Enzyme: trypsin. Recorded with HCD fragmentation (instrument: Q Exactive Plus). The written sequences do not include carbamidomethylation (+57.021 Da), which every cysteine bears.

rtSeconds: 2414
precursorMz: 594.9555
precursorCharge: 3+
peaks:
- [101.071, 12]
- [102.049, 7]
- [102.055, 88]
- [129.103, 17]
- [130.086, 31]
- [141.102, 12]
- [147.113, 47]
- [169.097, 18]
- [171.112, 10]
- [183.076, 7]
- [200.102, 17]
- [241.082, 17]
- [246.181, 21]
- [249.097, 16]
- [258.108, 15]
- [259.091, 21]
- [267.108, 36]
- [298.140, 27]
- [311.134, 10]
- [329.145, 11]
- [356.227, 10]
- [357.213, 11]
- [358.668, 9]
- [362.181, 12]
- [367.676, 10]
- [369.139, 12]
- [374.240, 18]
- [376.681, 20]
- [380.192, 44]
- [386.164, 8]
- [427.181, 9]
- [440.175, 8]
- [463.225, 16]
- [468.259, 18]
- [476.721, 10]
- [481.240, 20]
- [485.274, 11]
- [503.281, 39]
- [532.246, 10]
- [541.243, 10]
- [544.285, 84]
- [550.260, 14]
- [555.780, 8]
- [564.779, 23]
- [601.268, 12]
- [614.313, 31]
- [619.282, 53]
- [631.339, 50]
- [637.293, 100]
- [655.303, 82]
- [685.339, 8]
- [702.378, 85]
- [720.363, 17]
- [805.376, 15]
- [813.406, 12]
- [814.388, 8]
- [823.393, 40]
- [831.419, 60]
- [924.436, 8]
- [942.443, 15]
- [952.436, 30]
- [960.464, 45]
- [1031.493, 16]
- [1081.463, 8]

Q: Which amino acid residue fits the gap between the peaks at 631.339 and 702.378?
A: The residue mass of alanine (A) is 71.037, which matches the gap of 71.039.

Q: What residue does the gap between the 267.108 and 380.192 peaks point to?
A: Gap: 113.084 | Match: leucine or isoleucine (L/I) | Residue mass: 113.084

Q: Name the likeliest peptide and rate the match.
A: EHLTSSPAEEAQEQVK (firm)

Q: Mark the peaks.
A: b6-H2O 637.29 | a1 102.06 | y6 702.38 | b6 655.30 | y7 831.42 | y5 631.34 | y1 147.11 | y8 960.46 | b3 380.19 | b8 823.39 | y4 503.28 | b2 267.11 | y5-NH3 614.31 | y1-NH3 130.09 | b9 952.44 | int PAE 298.14 | y10^2 564.78 | y2 246.18 | int EE 259.09 | b4 481.24 | b7^2 376.68 | int PA 169.10 | y3 374.24 | int EE-H2O 241.08 | y1-H2O 129.10 | int AQ 200.10 | b2-H2O 249.10 | b4-H2O 463.23 | y9 1031.49 | y8-H2O 942.44 | b8-H2O 805.38 | int QE 258.11 | b5-H2O 550.26 | int PA-CO 141.10 | b3-H2O 362.18 | imm. Q 101.07 | y7-H2O 813.41 | y3-NH3 357.21 | y4-H2O 485.27 | int EAQ 329.15 | y3-H2O 356.23 | b10^2 541.24 | b7-H2O^2 367.68 | b9^2 476.72 | int EAQ-H2O 311.13 | int PAEE 427.18 | a9 924.44 | int QEQ 386.16 | y7-NH3 814.39

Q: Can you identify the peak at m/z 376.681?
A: m/z 376.681 is due to b7^2, that is, the first 7 residues (EHLTSSP), charge 2+.

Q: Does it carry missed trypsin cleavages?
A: None were missed.

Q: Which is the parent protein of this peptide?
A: Enhancer of mRNA-decapping protein 4 C-terminal domain-containing protein (AXG93_4421s1190, A0A176WFF4), residues 1061 to 1076; the same sequence is also encoded elsewhere (other genes: 1).